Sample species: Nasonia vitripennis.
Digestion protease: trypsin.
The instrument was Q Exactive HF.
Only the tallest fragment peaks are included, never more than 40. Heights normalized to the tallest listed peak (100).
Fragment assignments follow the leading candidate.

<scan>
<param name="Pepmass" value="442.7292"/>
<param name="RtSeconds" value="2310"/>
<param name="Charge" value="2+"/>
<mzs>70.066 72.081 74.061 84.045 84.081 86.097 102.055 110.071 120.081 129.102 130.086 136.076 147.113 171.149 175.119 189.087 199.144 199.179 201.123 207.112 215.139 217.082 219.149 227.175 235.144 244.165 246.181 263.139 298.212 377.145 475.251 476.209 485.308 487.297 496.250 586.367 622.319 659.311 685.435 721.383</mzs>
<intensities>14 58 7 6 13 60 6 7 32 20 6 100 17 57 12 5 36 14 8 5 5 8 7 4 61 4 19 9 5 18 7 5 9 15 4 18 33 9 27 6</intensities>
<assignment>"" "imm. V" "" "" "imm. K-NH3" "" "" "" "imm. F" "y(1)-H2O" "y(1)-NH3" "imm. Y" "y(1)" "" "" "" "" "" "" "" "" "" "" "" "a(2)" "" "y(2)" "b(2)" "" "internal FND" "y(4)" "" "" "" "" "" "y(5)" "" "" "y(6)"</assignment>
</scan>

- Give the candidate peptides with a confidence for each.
  YVFNDVK
Probability correct: 0.99
Probably co-isolated: VVVVQAIR (2+), giving 175.12 (y(1)); 199.14 (b(2)); 298.21 (b(3)); 487.30 (y(4)); 586.37 (y(5)); 685.44 (y(6))